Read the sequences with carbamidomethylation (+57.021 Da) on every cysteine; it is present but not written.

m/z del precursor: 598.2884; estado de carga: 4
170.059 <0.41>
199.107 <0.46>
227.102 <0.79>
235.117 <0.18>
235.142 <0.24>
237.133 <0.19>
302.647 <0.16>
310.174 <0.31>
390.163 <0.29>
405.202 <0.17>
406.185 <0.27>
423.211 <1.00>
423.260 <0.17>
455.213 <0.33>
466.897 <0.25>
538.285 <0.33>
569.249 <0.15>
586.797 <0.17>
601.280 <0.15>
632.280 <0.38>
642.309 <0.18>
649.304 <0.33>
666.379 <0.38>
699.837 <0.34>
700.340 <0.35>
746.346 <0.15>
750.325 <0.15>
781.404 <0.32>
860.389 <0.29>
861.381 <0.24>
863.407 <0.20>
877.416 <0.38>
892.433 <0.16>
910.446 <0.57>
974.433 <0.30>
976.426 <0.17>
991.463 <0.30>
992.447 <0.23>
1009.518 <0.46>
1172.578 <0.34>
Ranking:
1. WVHPEIDNPEYVEDKDLYK with an M+1 precursor 90%
Modifications: none
Explained intensity: 74%
Peak labels:
310.174  y2 +YK
423.260  y3 +L
538.285  y4 +D
666.379  y5 +K
781.404  y6 +D
910.446  y7 +E
1009.518  y8 +V
1172.578  y9 +Y
586.797  y9^2+
699.837  y11^2+ +PE
466.897  y11^3+
423.211  b3 +WVH
649.304  b5 +PE
877.416  b7 +ID
991.463  b8 +N
892.433  y7-H2O
642.309  y10-H2O^2+
405.202  b3-H2O
974.433  b8-NH3
199.107  PE-CO internal
227.102  PE internal
235.117  HP internal
237.133  VH internal
390.163  PEY internal
455.213  PEID internal
700.340  y11^2+ M+1

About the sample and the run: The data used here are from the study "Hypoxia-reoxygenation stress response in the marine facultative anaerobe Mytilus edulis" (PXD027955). The sample was sourced from Mytilus edulis. Recorded for this sample: material: digestive gland mitochondria; extract: phosphoprotein enrichment; treatment: normoxic control. Enzyme used for proteolysis: trypsin. The instrument was Q Exactive.